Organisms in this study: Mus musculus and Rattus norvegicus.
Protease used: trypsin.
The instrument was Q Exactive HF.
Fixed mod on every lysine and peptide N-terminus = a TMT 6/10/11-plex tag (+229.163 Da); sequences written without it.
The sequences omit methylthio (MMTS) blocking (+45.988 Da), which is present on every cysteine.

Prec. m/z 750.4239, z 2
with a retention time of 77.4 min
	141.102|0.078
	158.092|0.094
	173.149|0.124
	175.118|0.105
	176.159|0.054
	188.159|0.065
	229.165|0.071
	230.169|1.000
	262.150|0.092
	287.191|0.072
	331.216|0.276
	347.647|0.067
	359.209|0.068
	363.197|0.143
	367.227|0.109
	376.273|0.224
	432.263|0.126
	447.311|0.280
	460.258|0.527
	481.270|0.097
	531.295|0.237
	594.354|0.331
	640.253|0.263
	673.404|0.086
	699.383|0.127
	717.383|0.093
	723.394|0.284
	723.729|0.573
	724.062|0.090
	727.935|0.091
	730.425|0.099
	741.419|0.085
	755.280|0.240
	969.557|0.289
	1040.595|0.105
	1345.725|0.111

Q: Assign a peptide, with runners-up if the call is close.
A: TEAPAAGPEAK (confidence 99%)

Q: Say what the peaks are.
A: 230.169 -> cleaved tag, 331.216 -> b1, 376.273 -> y1, 432.263 -> a2, 447.311 -> y2, 460.258 -> b2, 531.295 -> b3, 673.404 -> y4, 699.383 -> b5, 730.425 -> y5, 741.419 -> precursor-H2O++, 969.557 -> y8, 1040.595 -> y9

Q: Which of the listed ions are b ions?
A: b1, b2, b3 and b5.